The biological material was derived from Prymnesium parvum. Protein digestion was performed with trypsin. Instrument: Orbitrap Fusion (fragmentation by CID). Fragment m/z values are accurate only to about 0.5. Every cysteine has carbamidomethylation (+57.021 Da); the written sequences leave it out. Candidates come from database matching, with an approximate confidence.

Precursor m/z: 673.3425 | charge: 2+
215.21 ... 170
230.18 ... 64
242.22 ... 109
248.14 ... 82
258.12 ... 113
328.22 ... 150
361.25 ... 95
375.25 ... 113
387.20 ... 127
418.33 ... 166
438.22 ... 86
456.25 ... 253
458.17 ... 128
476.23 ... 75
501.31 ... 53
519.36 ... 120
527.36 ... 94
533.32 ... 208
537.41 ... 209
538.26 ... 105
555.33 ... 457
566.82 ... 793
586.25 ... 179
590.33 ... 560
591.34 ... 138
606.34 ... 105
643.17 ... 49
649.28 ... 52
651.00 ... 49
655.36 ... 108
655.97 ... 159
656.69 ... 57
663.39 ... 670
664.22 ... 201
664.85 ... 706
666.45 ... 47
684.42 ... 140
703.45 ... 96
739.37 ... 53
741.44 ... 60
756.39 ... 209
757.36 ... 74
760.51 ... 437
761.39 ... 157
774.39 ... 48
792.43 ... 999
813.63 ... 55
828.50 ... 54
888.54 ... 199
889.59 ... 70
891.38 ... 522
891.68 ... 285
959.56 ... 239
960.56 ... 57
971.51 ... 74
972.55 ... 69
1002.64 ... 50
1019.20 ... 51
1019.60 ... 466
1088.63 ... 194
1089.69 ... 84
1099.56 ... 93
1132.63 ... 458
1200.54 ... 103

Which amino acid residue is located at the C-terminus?
Arginine (R).

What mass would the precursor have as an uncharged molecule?
That works out to 1344.670 Da: (m/z − 1.00728) × 2.

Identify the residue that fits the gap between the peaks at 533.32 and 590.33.
They sit 57.01 apart, and that matches glycine (G) (residue mass 57.02).

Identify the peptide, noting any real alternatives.
WAEAQGLGGTSLR
Match confidence: firm

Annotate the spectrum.
- 230.18: a2+
- 258.12: b2+
- 375.25: y3+
- 387.20: b3+
- 458.17: b4+
- 476.23: y4+
- 533.32: y5+
- 586.25: b5+
- 590.33: y6+
- 591.34: y6+ iso1
- 643.17: b6+
- 703.45: y7+
- 739.37: b7-NH3+
- 756.39: b7+
- 757.36: b7+ iso1
- 760.51: y8+
- 761.39: y8+ iso1
- 888.54: y9+
- 889.59: y9+ iso1
- 959.56: y10+
- 960.56: y10+ iso1
- 971.51: b10+
- 1088.63: y11+
- 1089.69: y11+ iso1

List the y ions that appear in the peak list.
y3, y4, y5, y6, y7, y8, y9, y10 and y11.